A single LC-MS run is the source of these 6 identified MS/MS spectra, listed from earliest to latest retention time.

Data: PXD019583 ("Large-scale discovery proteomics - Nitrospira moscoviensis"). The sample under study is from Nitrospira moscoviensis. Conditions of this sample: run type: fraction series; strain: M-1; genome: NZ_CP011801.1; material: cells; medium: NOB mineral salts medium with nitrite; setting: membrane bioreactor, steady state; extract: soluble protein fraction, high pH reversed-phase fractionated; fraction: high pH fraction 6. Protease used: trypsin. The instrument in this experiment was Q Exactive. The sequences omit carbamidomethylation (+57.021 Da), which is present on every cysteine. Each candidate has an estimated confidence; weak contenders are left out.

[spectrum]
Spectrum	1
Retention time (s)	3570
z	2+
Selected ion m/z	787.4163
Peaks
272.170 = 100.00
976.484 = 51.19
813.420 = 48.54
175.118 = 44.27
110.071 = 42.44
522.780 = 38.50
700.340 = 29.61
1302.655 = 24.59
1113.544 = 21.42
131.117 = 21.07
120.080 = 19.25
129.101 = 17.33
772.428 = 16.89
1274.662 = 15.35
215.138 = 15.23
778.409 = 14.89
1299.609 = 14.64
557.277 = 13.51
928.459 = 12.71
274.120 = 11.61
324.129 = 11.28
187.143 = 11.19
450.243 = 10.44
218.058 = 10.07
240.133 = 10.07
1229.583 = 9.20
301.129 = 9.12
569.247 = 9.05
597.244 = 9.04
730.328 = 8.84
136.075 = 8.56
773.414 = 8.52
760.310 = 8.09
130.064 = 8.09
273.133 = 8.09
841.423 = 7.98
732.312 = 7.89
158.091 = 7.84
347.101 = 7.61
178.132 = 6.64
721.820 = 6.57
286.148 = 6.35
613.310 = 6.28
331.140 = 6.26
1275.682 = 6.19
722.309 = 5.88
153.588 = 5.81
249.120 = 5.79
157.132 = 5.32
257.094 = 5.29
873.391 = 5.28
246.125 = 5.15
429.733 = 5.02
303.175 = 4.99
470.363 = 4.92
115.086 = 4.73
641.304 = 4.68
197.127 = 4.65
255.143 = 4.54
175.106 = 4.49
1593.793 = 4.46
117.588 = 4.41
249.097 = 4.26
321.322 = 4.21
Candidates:
1. LTISDVSGPFREPR	90%
Chemical formula: C69H112N20O22
Backbone bonds with an ion: 5 of 13
Protein's organism: Nitrospira moscoviensis
Peaks accounted for: {"imm F": 120.080, "y1-NH3": 158.091, "y1": 175.118, "a2": 187.143, "b2-H2O": 197.127, "b2": 215.138, "y2-NH3": 255.143, "y2": 272.170, "y7++": 429.733, "y9++": 522.780, "precursor-H2O++": 778.409, "y7-NH3": 841.423, "y8-NH3": 928.459, "y11-NH3": 1229.583, "a12": 1274.662, "b12": 1302.655}
Another precursor seems to contribute: LCGEHYLSYFQR (2+), giving b2 274.120, y2 303.175, b3 331.140, y3 450.243, b5 597.244, y4 613.310, y5 700.340, b6 760.310, y6 813.420, b7 873.391, y7 976.484, y8 1113.544, y10 1299.609

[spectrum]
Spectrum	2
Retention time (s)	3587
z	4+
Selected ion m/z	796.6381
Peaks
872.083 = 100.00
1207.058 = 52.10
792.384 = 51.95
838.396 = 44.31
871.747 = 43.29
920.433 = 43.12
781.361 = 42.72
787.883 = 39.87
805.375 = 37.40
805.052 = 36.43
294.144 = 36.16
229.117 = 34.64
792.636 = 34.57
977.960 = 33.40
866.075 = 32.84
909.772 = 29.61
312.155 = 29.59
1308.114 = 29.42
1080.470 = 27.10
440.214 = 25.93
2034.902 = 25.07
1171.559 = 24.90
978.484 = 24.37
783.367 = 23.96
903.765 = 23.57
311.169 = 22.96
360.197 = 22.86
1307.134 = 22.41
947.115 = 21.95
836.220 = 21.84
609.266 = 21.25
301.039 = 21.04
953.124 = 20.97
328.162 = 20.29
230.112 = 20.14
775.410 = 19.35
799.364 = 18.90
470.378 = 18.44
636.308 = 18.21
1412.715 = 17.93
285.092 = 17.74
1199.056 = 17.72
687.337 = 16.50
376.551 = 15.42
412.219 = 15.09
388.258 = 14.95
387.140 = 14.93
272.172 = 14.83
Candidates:
1. QTVELTVANTGDRPIQVGSHCHFFEANR	90%
Chemical formula: C136H211N43O44S
Backbone bonds with an ion: 11 of 27
Protein's organism: Nitrospira moscoviensis
Peaks accounted for: {"int(VE)": 229.117, "b2": 230.112, "b3-H2O": 311.169, "b3-NH3": 312.155, "y3": 360.197, "b4-H2O": 440.214, "y9++": 609.266, "y5": 636.308, "y20+++": 781.361, "y6": 783.367, "precursor-NH3++++": 792.384, "precursor-NH3++++ iso1": 792.636, "y21+++": 805.052, "y23+++": 871.747, "y23+++ iso1": 872.083, "y7": 920.433, "y16++": 977.960, "y8": 1080.470, "y20++": 1171.559, "y21++": 1207.058, "y23++": 1307.134}

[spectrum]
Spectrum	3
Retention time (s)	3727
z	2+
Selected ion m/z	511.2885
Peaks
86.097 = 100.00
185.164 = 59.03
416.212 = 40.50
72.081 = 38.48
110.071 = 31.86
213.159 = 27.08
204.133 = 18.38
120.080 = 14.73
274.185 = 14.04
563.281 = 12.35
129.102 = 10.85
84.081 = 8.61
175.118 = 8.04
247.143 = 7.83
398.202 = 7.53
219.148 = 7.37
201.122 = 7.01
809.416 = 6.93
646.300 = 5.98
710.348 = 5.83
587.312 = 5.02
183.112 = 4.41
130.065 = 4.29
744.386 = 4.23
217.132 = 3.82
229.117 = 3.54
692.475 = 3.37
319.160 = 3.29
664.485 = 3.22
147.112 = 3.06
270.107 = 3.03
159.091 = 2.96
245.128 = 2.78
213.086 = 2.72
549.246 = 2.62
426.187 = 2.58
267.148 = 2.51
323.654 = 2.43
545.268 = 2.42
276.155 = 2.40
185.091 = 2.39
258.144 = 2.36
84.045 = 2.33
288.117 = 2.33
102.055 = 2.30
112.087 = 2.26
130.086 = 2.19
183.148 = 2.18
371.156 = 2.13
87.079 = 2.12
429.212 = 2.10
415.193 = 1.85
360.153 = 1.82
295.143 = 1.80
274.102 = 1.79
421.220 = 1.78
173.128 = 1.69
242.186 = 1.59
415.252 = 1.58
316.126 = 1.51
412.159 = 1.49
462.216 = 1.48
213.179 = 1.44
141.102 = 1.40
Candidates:
1. VIVFFPDGK	99%
Chemical formula: C51H76N10O12
Backbone bonds with an ion: 7 of 8
Protein's organism: Nitrospira moscoviensis
Peaks accounted for: {"imm V": 72.081, "imm K-NH3": 84.081, "imm L/I": 86.097, "imm F": 120.080, "y1-H2O": 129.102, "y1-NH3": 130.086, "y1": 147.112, "int(PD-CO)": 185.091, "a2": 185.164, "y2": 204.133, "int(PD)": 213.086, "b2": 213.159, "int(FP-CO)": 217.132, "int(VF-CO)": 219.148, "int(FP)": 245.128, "int(VF)": 247.143, "int(FF-CO)": 267.148, "int(PDG)": 270.107, "int(FF)": 295.143, "y3": 319.160, "int(FPD)": 360.153, "y4-H2O": 398.202, "y4": 416.212, "y5-H2O": 545.268, "y5": 563.281, "y6": 710.348, "y7": 809.416}

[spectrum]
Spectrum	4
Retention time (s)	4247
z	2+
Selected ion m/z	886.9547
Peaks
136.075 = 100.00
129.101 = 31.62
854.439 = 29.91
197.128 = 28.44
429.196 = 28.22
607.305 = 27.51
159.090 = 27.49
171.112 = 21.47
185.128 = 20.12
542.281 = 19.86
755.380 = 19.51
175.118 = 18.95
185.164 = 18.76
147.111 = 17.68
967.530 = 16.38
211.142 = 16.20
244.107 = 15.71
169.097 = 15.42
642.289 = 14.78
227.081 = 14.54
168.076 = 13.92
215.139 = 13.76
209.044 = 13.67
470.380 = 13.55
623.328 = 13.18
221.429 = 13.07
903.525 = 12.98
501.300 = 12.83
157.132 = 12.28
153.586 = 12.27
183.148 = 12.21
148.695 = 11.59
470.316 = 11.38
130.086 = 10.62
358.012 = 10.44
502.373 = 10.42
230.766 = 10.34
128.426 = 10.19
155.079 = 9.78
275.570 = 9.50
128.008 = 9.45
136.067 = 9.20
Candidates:
1. LTYPTTEIVLYNM(+15.99)AK	90%
Chemical formula: C81H129N17O25S
Backbone bonds with an ion: 6 of 14
Protein's organism: Nitrospira moscoviensis
Peaks accounted for: {"y1-H2O": 129.101, "y1-NH3": 130.086, "imm Y": 136.075, "y1": 147.111, "b2-H2O": 197.128, "b2": 215.139, "int(PTTE)": 429.196, "int(PTTEI)": 542.281, "y5": 642.289, "y6": 755.380, "y7": 854.439, "y8-CH4SO": 903.525, "y8": 967.530}

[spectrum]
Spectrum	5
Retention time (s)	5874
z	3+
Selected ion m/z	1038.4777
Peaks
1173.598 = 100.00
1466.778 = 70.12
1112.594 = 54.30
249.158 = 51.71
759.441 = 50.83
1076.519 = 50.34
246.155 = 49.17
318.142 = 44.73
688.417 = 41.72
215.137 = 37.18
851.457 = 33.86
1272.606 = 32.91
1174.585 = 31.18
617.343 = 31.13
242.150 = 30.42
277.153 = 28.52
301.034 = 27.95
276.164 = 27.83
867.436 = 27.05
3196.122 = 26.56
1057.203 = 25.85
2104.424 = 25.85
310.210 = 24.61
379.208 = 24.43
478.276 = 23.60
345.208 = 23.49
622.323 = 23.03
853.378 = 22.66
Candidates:
1. ITLLDHPDWQDGFQCNPSDDAPIVFGR	90%
Chemical formula: C138H201N37O44S
Backbone bonds with an ion: 7 of 26
Protein's organism: Nitrospira moscoviensis
Peaks accounted for: {"b2": 215.137, "b3-H2O": 310.210, "y3": 379.208, "y4": 478.276, "y6": 688.417, "y7": 759.441, "y15-NH3++": 853.378, "y10": 1076.519, "y11": 1173.598}

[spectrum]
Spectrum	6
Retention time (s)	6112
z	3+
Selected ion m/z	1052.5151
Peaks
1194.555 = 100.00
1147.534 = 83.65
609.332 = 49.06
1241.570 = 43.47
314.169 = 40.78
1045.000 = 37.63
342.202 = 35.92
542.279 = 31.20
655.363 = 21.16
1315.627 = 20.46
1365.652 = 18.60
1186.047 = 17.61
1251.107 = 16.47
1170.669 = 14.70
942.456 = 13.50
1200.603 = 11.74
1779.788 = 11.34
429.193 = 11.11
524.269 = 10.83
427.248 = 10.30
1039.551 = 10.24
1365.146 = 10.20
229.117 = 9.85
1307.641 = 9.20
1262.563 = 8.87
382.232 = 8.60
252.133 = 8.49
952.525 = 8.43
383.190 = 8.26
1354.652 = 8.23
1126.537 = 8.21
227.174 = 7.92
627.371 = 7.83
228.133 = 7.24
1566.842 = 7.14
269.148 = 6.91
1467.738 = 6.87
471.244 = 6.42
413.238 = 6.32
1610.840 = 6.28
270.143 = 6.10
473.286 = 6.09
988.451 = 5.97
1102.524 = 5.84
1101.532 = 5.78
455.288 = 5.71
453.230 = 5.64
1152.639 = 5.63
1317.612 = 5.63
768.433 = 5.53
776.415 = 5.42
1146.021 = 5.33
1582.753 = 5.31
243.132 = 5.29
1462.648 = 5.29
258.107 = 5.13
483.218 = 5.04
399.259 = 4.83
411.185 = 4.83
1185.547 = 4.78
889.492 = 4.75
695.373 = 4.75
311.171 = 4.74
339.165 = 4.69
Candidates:
1. AELLDLLPSDGTAVLNRDDPYYDYLASR	90%
Chemical formula: C140H215N35O48
Backbone bonds with an ion: 11 of 27
Protein's organism: Nitrospira moscoviensis
Peaks accounted for: {"int(LL)": 227.174, "int(LN)": 228.133, "int(LD)": 229.117, "int(EL)": 243.132, "b3": 314.169, "int(LLD)": 342.202, "a4": 399.259, "b4": 427.248, "int(ELLD)": 471.244, "b5-H2O": 524.269, "b5": 542.279, "y5": 609.332, "a6": 627.371, "b6": 655.363, "b9": 952.525, "y18++": 1045.000, "y19++": 1102.524, "b21-NH3++": 1126.537, "y20++": 1146.021, "y9": 1147.534, "y21-H2O++": 1185.547, "y21-NH3++": 1186.047, "y21++": 1194.555, "y22++": 1251.107, "y10": 1262.563, "y23++": 1307.641, "y24++": 1365.146, "y24++ iso1": 1365.652}